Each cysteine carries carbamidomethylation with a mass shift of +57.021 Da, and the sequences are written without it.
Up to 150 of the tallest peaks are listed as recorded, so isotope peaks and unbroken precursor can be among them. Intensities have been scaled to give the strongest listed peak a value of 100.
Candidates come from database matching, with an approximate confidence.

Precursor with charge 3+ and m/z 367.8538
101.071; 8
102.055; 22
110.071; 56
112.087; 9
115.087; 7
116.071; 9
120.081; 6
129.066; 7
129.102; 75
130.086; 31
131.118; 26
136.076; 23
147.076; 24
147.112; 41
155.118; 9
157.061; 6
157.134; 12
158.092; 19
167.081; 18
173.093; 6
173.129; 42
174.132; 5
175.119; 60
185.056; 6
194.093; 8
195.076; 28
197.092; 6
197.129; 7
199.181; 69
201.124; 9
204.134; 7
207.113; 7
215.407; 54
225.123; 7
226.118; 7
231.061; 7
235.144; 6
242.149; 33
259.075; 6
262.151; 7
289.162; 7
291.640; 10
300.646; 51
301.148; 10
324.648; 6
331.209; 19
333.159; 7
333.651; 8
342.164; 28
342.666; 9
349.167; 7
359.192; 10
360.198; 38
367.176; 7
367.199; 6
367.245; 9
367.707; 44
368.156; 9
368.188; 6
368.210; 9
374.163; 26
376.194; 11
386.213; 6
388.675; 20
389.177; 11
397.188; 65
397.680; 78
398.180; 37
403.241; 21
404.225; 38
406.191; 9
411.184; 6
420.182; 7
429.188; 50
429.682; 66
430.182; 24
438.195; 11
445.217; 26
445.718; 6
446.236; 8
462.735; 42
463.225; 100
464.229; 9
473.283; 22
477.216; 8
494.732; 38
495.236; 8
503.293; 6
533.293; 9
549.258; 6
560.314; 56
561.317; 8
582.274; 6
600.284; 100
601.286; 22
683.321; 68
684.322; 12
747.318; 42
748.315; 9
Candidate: ILQM[Oxidation]HSNSR
Assignment confidence: firm
Competing matches: none
PTMs: oxidation on M4; Chemical formula: C44H76N16O15S; Calculated monoisotopic mass: 1100.5397 Da; Explained intensity: 46%; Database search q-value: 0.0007; Order not shown by the fragments: none
Fragment ions: 101.07 [imm(Q)] | 110.07 [imm(H)] | 112.09 [imm(R-NH3)] | 158.09 [y1-NH3] | 175.12 [y1] | 199.18 [a2] | 262.15 [y2] | 291.64 [y5-H2O++] | 300.65 [y5++] | 301.15 [y5++ M+1] | 342.16 [y6-CH4SO++] | 342.67 [y6-CH4SO++ M+1] | 374.16 [y6++] | 376.19 [y3] | 406.19 [y7-CH4SO++] | 429.19 [y7-H2O++] | 429.68 [y7-NH3++] | 430.18 [y7-NH3++ M+1] | 438.20 [y7++] | 445.22 [y4-H2O] | 462.74 [y8-CH4SO++] | 463.23 [y4] | 464.23 [y4 M+1] | 494.73 [y8++] | 495.24 [y8++ M+1] | 582.27 [y5-H2O] | 600.28 [y5] | 601.29 [y5 M+1] | 683.32 [y6-CH4SO] | 684.32 [y6-CH4SO M+1] | 747.32 [y6] | 748.32 [y6 M+1]

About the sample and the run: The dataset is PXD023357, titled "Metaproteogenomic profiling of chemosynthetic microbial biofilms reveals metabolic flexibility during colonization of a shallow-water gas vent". Experimental condition: organism: microbial mat metagenome (Epsilon- and Gammaproteobacteria); material: filamentous microbial biofilm; setting: shallow-water marine gas vent, about 3 m depth; extract: total protein, Laemmli buffer and urea, in-gel trypsin digest; method: label-free nanoLC-MS/MS, C18, Q Exactive HF, data-dependent acquisition. For digestion, trypsin was used.